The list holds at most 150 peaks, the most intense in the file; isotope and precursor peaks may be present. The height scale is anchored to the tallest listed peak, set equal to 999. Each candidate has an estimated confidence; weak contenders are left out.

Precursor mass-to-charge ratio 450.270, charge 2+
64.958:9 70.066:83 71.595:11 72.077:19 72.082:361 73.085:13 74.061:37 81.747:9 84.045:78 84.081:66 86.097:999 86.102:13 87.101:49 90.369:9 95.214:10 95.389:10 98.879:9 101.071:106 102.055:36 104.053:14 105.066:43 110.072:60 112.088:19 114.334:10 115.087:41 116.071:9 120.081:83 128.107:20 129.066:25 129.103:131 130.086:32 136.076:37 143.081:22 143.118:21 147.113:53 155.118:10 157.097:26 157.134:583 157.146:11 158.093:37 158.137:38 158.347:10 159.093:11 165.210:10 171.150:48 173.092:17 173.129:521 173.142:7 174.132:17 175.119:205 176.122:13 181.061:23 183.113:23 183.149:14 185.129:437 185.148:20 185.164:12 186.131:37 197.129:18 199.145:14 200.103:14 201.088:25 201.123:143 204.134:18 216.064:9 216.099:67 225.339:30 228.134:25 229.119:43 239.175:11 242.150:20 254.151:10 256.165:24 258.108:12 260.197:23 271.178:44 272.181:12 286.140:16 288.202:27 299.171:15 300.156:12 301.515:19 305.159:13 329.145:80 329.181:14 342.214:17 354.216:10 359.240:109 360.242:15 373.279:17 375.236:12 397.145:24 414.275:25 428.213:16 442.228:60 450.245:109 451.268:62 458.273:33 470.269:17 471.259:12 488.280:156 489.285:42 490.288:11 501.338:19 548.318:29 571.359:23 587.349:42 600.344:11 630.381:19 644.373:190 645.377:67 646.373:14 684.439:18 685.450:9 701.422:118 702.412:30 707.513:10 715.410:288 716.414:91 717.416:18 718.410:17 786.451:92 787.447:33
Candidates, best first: {"LAAGVEALR": 0.99}
Molecular formula: C39H70N12O12; Calculated mass: 898.5236 Da; Bonds covered: 8 of 8; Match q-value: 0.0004; From protein: Decarboxylase (OGH68_12830, A0ABY6I5K1); Measured neutral mass: 898.525 Da; Order taken from the database: none
Annotation: [(175.119, "y(1)"), (288.202, "y(2)"), (359.240, "y(3)"), (488.280, "y(4)"), (587.349, "y(5)"), (644.373, "y(6)"), (715.410, "y(7)"), (786.451, "y(8)"), (185.129, "b(2)"), (256.165, "b(3)"), (158.093, "y(1)-NH3"), (271.178, "y(2)-NH3"), (342.214, "y(3)-NH3"), (470.269, "y(4)-H2O"), (471.259, "y(4)-NH3"), (157.134, "a(2)"), (101.071, "int AG-CO"), (115.087, "int AA-CO"), (129.066, "int AG"), (129.103, "int GV-CO"), (143.081, "int AA"), (157.097, "int GV"), (173.092, "int EA-CO"), (200.103, "int AAG"), (201.088, "int EA"), (201.123, "int VE-CO"), (228.134, "int AGV"), (229.119, "int VE"), (286.140, "int GVE"), (299.171, "int AAGV"), (300.156, "int VEA"), (72.082, "imm(V)"), (84.045, "imm(E-H2O)"), (86.097, "imm(L/I)"), (102.055, "imm(E)"), (112.088, "imm(R-NH3)"), (73.085, "imm(V) iso1"), (87.101, "imm(L/I) iso1"), (158.137, "a(2) iso1"), (176.122, "y(1) iso1"), (186.131, "b(2) iso1"), (272.181, "y(2)-NH3 iso1"), (360.242, "y(3) iso1"), (489.285, "y(4) iso1"), (490.288, "y(4) iso2"), (645.377, "y(6) iso1"), (716.414, "y(7) iso1"), (717.416, "y(7) iso2"), (787.447, "y(8) iso1")]

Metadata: The sample was taken from Streptomyces peucetius subsp. caesius. Enzymatic digestion was performed using trypsin. Instrument: Q Exactive HF; fragmentation: HCD.